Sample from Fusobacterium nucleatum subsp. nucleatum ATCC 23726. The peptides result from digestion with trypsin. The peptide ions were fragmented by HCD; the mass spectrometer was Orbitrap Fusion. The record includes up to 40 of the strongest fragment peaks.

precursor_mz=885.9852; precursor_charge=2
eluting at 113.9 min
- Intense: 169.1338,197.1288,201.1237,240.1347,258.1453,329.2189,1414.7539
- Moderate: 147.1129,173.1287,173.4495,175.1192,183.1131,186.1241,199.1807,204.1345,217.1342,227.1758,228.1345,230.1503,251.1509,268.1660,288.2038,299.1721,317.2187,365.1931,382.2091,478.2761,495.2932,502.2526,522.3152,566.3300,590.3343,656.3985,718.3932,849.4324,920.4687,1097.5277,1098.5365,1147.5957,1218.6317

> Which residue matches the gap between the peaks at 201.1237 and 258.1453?
It works out to 57.0216, which fits glycine (G) (residue mass 57.0215).

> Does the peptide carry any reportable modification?
Yes, report carbamidomethylation on C13.

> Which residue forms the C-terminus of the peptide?
K (lysine).

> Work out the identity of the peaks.
y1: 147.1129
internal VP-CO: 169.1338
a2: 173.1287
b2-H2O: 183.1131
y2-H2O: 186.1241
internal VP: 197.1288
internal IL-CO: 199.1807
b2: 201.1237
y2: 204.1345
internal IL: 227.1758
internal NI: 228.1345
a3: 230.1503
b3-H2O: 240.1347
b3: 258.1453
internal PVA: 268.1660
internal ANI: 299.1721
y3: 317.2187
internal PVAN: 382.2091
internal PVANI: 495.2932
internal PVANIA: 566.3300
y5: 590.3343
y6: 718.3932
y7: 849.4324
y8: 920.4687
y10: 1147.5957
y11: 1218.6317
y13: 1414.7539

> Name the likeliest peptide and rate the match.
VTGVPVANIAMQC(cam)ILGK
Conf.: 0.99

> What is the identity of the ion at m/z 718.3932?
m/z 718.3932 is identified as y6, representing the last 6 residues (QCILGK), charge 1+.

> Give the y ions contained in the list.
y1, y2, y3, y5, y6, y7, y8, y10, y11 and y13.

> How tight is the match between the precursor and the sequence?
The m/z should be 885.9839 in theory, so the error is +1.5 ppm.

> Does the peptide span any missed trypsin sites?
It has none.